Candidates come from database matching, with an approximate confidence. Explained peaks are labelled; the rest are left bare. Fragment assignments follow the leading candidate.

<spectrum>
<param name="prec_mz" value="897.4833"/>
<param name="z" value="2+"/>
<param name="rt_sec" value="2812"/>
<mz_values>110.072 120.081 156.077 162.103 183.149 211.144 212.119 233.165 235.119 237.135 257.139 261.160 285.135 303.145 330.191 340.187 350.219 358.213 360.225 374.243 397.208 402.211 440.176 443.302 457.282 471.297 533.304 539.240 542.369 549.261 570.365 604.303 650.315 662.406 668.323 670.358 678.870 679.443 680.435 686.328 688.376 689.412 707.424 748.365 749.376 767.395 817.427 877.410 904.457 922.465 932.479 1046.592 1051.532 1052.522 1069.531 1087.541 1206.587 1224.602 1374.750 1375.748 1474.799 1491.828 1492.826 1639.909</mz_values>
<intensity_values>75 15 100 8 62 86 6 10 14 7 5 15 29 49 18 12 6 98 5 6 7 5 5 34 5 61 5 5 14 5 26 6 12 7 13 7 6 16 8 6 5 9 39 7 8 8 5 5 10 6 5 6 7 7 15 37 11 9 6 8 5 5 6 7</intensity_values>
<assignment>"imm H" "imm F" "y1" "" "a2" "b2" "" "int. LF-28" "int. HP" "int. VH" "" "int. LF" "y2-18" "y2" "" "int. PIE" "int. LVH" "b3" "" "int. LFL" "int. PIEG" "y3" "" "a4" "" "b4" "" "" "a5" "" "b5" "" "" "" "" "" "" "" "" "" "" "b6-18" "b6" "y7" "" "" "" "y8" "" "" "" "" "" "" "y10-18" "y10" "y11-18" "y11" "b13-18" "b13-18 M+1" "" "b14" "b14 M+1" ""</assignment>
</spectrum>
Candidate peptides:
1) PLFLVHPIEGSTTVFH (confidence 99%)
PTMs: none; Chemical formula: C86H128N20O22; Matched intensity: 80%; Bond coverage: 10 of 15; Observed mass: 1792.952 Da

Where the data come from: Biological source: Homo sapiens. Fragmentation technique: HCD.